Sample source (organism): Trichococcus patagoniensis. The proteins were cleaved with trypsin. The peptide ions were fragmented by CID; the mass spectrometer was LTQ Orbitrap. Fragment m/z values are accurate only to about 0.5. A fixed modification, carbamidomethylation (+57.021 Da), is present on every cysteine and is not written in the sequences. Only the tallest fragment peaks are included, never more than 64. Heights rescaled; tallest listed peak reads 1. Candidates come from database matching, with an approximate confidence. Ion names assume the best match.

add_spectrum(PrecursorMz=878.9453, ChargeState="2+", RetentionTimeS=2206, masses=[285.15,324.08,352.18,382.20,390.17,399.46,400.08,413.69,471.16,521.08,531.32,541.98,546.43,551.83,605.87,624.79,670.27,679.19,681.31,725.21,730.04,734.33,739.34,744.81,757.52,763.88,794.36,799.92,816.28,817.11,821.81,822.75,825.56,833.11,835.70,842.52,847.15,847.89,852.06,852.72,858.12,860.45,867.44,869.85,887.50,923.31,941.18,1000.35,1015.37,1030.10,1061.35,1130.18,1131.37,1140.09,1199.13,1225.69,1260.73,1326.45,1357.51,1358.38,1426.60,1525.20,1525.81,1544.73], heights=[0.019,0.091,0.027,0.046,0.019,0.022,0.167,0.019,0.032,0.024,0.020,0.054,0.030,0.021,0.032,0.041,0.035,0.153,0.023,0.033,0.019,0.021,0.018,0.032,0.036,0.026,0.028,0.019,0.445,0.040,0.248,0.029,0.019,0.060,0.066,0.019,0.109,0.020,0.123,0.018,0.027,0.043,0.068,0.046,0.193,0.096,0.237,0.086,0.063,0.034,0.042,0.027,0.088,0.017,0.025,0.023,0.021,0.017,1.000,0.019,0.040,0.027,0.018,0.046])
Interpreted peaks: 816.28: y(8), 887.50: y(9), 1000.35: y(10), 1131.37: y(11), 1357.51: y(13), 679.19: y(13)^2+, 744.81: y(14)^2+, 821.81: y(16)^2+, 400.08: b(5), 941.18: b(10), 1426.60: b(15), 852.06: b(9)-H2O, 923.31: b(10)-H2O, 869.85: parent-H2O^2+, 817.11: y(8) isotope, 1358.38: y(13) isotope
Best hit: GGPGMPEMLAPTSSIVGR [99%]
Modifications: none; Elemental formula: C74H125N21O24S2; Precursor error: +6.4 ppm; Bonds covered: 8 of 17; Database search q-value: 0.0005; Protein match: Dihydroxy-acid dehydratase (ilvD, A0A2T5IPE6); Protein positions: 439-456; Organism: Trichococcus patagoniensis; Neutral mass: 1755.876 Da; Order not fixed by the main ion series: P3-G4, P6-E7, P11-I15, V16-R18